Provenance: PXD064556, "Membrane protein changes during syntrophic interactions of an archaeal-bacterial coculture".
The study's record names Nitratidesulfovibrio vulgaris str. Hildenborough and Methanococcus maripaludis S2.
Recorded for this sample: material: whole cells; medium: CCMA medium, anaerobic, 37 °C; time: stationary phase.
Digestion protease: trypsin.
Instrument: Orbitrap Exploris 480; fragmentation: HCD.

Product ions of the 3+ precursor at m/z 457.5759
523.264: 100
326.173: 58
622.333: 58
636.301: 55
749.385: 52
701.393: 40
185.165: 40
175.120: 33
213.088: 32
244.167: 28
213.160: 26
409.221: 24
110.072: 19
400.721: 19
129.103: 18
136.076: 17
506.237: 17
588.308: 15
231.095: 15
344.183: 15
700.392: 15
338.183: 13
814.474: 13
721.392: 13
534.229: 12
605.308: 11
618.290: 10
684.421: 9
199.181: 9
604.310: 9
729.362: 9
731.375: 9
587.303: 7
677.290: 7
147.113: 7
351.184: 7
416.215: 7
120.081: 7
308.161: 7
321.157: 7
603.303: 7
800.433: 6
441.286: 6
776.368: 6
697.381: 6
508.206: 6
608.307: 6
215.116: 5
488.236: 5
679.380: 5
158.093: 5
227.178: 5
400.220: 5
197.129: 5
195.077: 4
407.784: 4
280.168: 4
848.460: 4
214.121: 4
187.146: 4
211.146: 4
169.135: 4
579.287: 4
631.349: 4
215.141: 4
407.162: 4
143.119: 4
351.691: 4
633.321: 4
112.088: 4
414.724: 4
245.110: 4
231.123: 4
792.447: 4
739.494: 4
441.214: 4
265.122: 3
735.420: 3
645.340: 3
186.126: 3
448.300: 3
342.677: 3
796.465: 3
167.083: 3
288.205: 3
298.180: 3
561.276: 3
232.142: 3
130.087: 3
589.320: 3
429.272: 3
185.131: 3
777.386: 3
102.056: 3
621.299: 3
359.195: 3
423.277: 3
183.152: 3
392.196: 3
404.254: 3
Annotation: y1 = 175.120, y2 = 338.183, y3 = 409.221, y4 = 523.264, y5 = 622.333, y6 = 735.420, y7 = 792.447, b4 = 416.215, b6 = 636.301, b7 = 749.385, b8 = 848.460, y1-NH3 = 158.093, y2-NH3 = 321.157, y3-NH3 = 392.196, y4-NH3 = 506.237, y5-NH3 = 605.308, b6-H2O = 618.290, b7-H2O = 731.375, a6 = 608.307, a7 = 721.392, imm E = 102.056, imm R-NH3 = 112.088, imm Y = 136.076
Ranking: {"KTGEYGIVNAYR": 0.99}
Modifications: none | Calculated mass: 1369.6990 Da | Precursor error: +5.0 ppm | Bonds covered: 8 of 11 | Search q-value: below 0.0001 | Protein's organism: Nitratidesulfovibrio vulgaris | Residues whose order the peaks leave open: K1-E4
Probably mixed in: VLIVEDPK, 2+, precursor 456.78. Ions: y1 = 147.113, b2 = 213.160, y2 = 244.167, y3 = 359.195, y4 = 488.236, y5 = 587.303, y6 = 700.392